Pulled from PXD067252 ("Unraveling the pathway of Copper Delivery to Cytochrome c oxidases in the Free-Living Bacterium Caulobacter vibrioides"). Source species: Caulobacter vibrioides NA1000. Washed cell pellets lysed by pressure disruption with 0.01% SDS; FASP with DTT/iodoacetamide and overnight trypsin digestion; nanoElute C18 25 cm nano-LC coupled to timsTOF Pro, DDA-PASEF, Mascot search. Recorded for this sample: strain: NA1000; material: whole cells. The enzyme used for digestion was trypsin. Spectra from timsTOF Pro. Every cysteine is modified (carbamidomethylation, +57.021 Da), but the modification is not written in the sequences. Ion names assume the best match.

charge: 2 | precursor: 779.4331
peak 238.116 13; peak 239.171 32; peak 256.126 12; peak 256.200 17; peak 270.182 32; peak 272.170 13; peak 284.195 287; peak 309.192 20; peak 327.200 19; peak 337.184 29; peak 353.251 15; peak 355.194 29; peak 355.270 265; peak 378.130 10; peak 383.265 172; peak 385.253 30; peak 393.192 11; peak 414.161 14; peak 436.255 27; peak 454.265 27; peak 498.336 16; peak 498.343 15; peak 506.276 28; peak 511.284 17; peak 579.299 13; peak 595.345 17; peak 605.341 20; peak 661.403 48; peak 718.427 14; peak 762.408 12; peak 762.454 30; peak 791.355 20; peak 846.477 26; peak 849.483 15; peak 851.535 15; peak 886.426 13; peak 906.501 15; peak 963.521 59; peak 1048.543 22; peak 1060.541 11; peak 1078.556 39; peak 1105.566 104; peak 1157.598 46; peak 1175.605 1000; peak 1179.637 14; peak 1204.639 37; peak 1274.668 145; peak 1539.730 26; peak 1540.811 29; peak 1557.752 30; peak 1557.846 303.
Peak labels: y2 = 272.17, y3 = 385.25, y4 = 498.34, y5 = 661.40, y6 = 762.45, y7 = 849.48, y8 = 906.50, y9 = 963.52, y10 = 1078.56, y11 = 1175.61, y12 = 1274.67, b3 = 284.20, b4 = 383.27, b6 = 595.35, b11 = 1060.54, y11-H2O = 1157.60, y11-H2O++ = 579.30, a3 = 256.20, a4 = 355.27, int(GLV) = 270.18, int(PDGGS) = 414.16
Match: IGLVPDGGSTYLLPR, 99%
Modified residues: none
Formula: C71H116N18O21
Calculated mass: 1556.8562 Da
Mass error: -2.9 ppm
Matched intensity: 70%
Bonds covered: 11 of 14
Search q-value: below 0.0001
Taxon: Caulobacter vibrioides
Precursor neutral mass: 1556.852 Da
Stretches of unproven order: I1-L3, P14-R15